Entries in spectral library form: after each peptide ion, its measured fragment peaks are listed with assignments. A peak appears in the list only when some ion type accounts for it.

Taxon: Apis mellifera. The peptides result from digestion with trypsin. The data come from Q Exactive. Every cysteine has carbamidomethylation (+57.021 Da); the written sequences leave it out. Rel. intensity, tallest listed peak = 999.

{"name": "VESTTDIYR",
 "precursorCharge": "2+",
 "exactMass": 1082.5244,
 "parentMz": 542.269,
 "mz": [136.08, 158.09, 175.12, 201.12, 229.12, 451.27, 566.29, 667.34, 768.38, 855.42, 984.46],
 "i": [496, 71, 309, 385, 162, 309, 74, 120, 180, 999, 149],
 "annotation": ["imm. Y", "y1-NH3", "y1", "a2", "b2", "y3", "y4", "y5", "y6", "y7", "y8"]}
How sure: high, 99%

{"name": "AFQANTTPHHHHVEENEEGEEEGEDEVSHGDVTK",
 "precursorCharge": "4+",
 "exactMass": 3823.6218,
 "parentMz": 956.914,
 "mz": [110.07, 120.08, 129.10, 130.09, 147.11, 187.07, 191.12, 219.11, 241.08, 244.09, 245.08, 248.16, 259.09, 328.67, 347.17, 347.23, 418.21, 519.28, 656.34, 743.37, 745.36, 842.44, 953.46, 971.47, 1086.50, 1215.54, 1272.56, 1401.61, 1429.08, 1530.63, 1716.69, 1979.86],
 "i": [174, 456, 195, 200, 328, 99, 576, 222, 115, 54, 103, 269, 57, 94, 380, 198, 62, 312, 295, 999, 51, 244, 55, 174, 323, 82, 876, 225, 58, 82, 71, 158],
 "annotation": ["imm. H", "imm. F", "y1-H2O", "y1-NH3", "y1", "internal EG", "a2", "b2", "internal EE-H2O", "internal EN", "internal ED", "y2", "internal EE", "y6 2+", "b3", "y3", "b4", "y5", "y6", "y7", "internal PHHHHV", "y8", "y9-H2O", "y9", "y10", "y11", "y12", "y13", "y25 2+", "y14", "y16", "b17"]}
How sure: high, 99%

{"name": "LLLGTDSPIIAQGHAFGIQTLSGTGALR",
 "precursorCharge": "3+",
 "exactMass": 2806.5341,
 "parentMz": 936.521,
 "mz": [110.07, 120.08, 175.12, 199.18, 227.17, 272.16, 389.22, 574.32, 661.36, 875.49, 1003.54, 1054.58, 1098.09, 1173.65, 1320.71, 1391.76, 1528.81, 1585.83, 1713.89, 1784.91],
 "i": [70, 296, 284, 999, 923, 78, 93, 104, 210, 135, 314, 179, 129, 396, 522, 459, 104, 183, 174, 189],
 "annotation": ["imm. H", "imm. F", "y1", "a2", "b2", "internal LGT", "internal AFGI", "y6", "y7", "y9", "y10", "y21 2+", "y22 2+", "y12", "y13", "y14", "y15", "y16", "y17", "y18"]}
How sure: high, 99%

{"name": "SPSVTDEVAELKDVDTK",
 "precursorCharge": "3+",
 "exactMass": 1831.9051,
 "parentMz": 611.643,
 "mz": [129.10, 130.09, 147.11, 157.10, 185.09, 248.16, 254.11, 272.12, 328.11, 346.12, 462.26, 577.28, 705.37, 818.46, 947.50, 1018.54, 1117.60, 1462.72],
 "i": [999, 337, 519, 623, 535, 923, 361, 163, 361, 333, 177, 204, 271, 352, 294, 725, 270, 199],
 "annotation": ["y1-H2O", "y1-NH3", "y1", "a2", "b2", "y2", "b3-H2O", "b3", "internal TDE-H2O", "internal TDE", "y4", "y5", "y6", "y7", "y8", "y9", "y10", "y13"]}
How sure: high, 99%